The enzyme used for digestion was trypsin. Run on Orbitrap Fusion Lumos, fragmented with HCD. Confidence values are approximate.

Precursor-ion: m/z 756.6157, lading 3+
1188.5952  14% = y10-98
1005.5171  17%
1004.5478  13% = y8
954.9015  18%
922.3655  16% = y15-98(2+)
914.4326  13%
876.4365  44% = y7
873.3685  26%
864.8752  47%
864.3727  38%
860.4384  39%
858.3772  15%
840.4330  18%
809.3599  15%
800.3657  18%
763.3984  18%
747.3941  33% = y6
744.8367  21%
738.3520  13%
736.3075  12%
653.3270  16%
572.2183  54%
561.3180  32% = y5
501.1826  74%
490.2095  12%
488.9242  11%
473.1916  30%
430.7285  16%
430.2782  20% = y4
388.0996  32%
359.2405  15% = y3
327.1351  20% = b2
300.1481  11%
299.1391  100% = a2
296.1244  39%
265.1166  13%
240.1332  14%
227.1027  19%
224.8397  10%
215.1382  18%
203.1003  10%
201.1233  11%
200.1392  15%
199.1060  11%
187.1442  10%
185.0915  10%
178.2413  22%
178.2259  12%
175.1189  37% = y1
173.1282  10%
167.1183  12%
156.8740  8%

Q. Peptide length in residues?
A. Length: 17 residues.

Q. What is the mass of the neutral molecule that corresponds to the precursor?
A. Evaluating 3 × (m/z − 1.00728) gives 2266.825 Da.

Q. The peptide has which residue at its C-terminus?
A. R = arginine.

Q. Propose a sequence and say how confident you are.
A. YYEEDS(ph)DS(ph)DKEWMAALR
Chance of being right: 0.99

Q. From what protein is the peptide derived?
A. E3 ubiquitin-protein ligase Praja-1 (Pja1, O55176), residues 312 to 328.

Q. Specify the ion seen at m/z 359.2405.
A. m/z 359.2405 is due to y3, that is, the last 3 residues (ALR), charge 1+.

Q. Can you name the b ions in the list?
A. b2.

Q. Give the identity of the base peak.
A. The peak at m/z 299.1391 is assigned to a2, which represents the first 2 residues (YY), charge 1+, minus CO.